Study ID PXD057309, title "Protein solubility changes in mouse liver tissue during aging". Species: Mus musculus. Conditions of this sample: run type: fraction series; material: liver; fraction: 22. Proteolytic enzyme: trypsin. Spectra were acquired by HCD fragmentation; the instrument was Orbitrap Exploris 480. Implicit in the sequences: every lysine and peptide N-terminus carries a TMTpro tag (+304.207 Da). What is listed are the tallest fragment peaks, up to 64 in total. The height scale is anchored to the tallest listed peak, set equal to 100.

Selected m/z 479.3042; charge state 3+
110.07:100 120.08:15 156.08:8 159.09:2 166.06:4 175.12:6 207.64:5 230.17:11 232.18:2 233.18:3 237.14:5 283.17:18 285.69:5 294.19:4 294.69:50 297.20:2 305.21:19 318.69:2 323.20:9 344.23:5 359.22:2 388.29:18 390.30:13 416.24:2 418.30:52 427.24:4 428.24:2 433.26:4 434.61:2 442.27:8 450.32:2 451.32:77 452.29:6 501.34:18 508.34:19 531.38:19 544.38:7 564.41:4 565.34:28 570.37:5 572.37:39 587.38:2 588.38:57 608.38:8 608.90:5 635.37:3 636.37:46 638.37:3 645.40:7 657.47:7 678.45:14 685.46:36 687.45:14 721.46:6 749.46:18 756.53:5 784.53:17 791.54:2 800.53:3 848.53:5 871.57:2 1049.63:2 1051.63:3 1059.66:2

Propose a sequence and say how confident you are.
  LM[Oxidation]ALVHK [0.99]

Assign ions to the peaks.
| m/z | ion |
|---|---|
| 110.07 | imm(H) |
| 237.14 | internal-VH |
| 294.69 | y2^2 |
| 305.21 | cleaved tag |
| 344.23 | y3^2 |
| 390.30 | a1 |
| 418.30 | b1 |
| 451.32 | y1 |
| 501.34 | b2-64 |
| 565.34 | b2 |
| 570.37 | y2-18 |
| 572.37 | b3-64 |
| 588.38 | y2 |
| 608.38 | a3 |
| 636.37 | b3 |
| 685.46 | b4-64 |
| 687.45 | y3 |
| 721.46 | a4 |
| 749.46 | b4 |
| 784.53 | b5-64 |
| 800.53 | y4 |
| 848.53 | b5 |
| 871.57 | y5 |

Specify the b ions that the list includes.
b1, b2, b3, b4 and b5.